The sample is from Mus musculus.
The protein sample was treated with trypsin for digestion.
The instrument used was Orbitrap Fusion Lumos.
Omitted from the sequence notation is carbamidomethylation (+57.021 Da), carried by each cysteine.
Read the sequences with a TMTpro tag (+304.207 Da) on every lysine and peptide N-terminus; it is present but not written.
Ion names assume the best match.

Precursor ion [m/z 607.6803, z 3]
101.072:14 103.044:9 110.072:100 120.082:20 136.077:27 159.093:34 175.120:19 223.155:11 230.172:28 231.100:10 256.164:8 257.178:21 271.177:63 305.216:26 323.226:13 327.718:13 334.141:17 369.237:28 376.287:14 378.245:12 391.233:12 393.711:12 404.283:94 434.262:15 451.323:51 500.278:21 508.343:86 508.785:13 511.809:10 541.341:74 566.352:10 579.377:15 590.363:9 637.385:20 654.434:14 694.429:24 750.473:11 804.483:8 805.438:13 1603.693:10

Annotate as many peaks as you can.
101.072 imm Q, 110.072 imm H, 159.093 imm W, 231.100 int. TE, 271.177 b2++, 305.216 tag ion, 327.718 b3++, 369.237 b4-H2O++, 376.287 a1, 378.245 b4++, 404.283 b1, 451.323 y1, 500.278 b6++, 508.343 y2, 541.341 b2, 654.434 b3, 694.429 y3, 805.438 y4-NH3

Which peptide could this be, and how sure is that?
1. VHLTEDQWGK - 99%

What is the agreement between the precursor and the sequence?
+6.2 ppm, based on a calculated m/z of 607.6765.